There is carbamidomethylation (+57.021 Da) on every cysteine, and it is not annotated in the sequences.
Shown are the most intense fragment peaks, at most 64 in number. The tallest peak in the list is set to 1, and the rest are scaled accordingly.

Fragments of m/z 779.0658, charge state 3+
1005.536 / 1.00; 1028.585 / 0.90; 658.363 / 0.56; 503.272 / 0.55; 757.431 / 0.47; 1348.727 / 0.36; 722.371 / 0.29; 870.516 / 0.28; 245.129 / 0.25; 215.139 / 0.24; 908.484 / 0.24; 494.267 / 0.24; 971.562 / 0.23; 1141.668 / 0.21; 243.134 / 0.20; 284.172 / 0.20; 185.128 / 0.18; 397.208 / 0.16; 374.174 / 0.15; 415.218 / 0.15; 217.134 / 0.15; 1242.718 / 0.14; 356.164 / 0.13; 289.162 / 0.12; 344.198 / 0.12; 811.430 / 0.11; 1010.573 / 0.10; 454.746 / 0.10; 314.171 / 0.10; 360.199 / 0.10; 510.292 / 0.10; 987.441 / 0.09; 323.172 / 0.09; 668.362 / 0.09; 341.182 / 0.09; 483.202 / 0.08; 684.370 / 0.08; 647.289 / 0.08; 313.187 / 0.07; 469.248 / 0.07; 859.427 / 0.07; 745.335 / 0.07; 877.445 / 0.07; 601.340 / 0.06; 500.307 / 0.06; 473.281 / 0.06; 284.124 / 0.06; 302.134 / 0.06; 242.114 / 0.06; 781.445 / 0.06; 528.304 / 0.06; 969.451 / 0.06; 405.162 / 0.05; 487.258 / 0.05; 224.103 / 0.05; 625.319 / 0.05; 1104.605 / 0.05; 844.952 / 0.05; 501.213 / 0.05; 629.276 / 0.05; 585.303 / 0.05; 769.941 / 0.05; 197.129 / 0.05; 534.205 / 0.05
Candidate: EIMLCPGSVPFVPPGIEIDHK
How sure: high, 99%
Chemical formula: C106H167N25O30S2; Calculated monoisotopic mass: 2334.1752 Da; Precursor mass error: +0.2 ppm; Share of listed intensity explained: 43%; Bonds covered: 10 of 20; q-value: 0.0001; Residues whose order the peaks leave open: E1-I2, P6-V9, P10-F11, G15-D19, H20-K21
What each peak is:
1005.536 / 1.00 = y9; 1028.585 / 0.90 = none; 658.363 / 0.56 = none; 503.272 / 0.55 = y9^2; 757.431 / 0.47 = none; 1348.727 / 0.36 = y12; 722.371 / 0.29 = none; 870.516 / 0.28 = none; 245.129 / 0.25 = none; 215.139 / 0.24 = a2; 908.484 / 0.24 = y8; 494.267 / 0.24 = none; 971.562 / 0.23 = none; 1141.668 / 0.21 = none; 243.134 / 0.20 = b2; 284.172 / 0.20 = y2; 185.128 / 0.18 = none; 397.208 / 0.16 = int PGIE; 374.174 / 0.15 = b3; 415.218 / 0.15 = none; 217.134 / 0.15 = none; 1242.718 / 0.14 = none; 356.164 / 0.13 = b3-H2O; 289.162 / 0.12 = none; 344.198 / 0.12 = int VPF; 811.430 / 0.11 = y7; 1010.573 / 0.10 = none; 454.746 / 0.10 = y8^2; 314.171 / 0.10 = none; 360.199 / 0.10 = none; 510.292 / 0.10 = int PGIEI; 987.441 / 0.09 = none; 323.172 / 0.09 = none; 668.362 / 0.09 = none; 341.182 / 0.09 = int PGSV; 483.202 / 0.08 = none; 684.370 / 0.08 = none; 647.289 / 0.08 = b5; 313.187 / 0.07 = none; 469.248 / 0.07 = b4-H2O; 859.427 / 0.07 = none; 745.335 / 0.07 = none; 877.445 / 0.07 = none; 601.340 / 0.06 = none; 500.307 / 0.06 = none; 473.281 / 0.06 = none; 284.124 / 0.06 = none; 302.134 / 0.06 = none; 242.114 / 0.06 = int PGS; 781.445 / 0.06 = none; 528.304 / 0.06 = none; 969.451 / 0.06 = b9-H2O; 405.162 / 0.05 = int MLC; 487.258 / 0.05 = b4; 224.103 / 0.05 = int PGS-H2O; 625.319 / 0.05 = int PGIEID; 1104.605 / 0.05 = y10; 844.952 / 0.05 = y16^2; 501.213 / 0.05 = none; 629.276 / 0.05 = b5-H2O; 585.303 / 0.05 = int PGSVPF; 769.941 / 0.05 = none; 197.129 / 0.05 = none; 534.205 / 0.05 = none
Likely co-fragmented peptide: LAETLGTLVGQLAGGR, 2+, precursor 778.44. Ions: b2 185.128, y3 289.162, b3 314.171, y4 360.199, b4 415.218, y5 473.281, b5 528.304, y6 601.340, y7 658.363, y8 757.431, y9 870.516, y10 971.562, y11 1028.585, y12 1141.668, y13 1242.718

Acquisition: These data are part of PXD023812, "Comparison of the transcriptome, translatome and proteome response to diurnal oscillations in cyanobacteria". Sample source (organism): Synechocystis sp. PCC 6803 substr. GT-I. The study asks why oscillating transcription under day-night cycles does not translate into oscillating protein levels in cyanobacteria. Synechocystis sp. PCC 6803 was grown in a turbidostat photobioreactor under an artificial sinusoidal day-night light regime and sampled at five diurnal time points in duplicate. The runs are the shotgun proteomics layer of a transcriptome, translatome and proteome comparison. Conditions of this sample: strain: PCC 6803 substrain GT-I; material: cells; medium: BG-11; setting: turbidostat photobioreactor, artificial day-night light regime, 7% CO2. The peptides come from proteins digested with trypsin. Spectra from Q Exactive HF, fragmentation method HCD.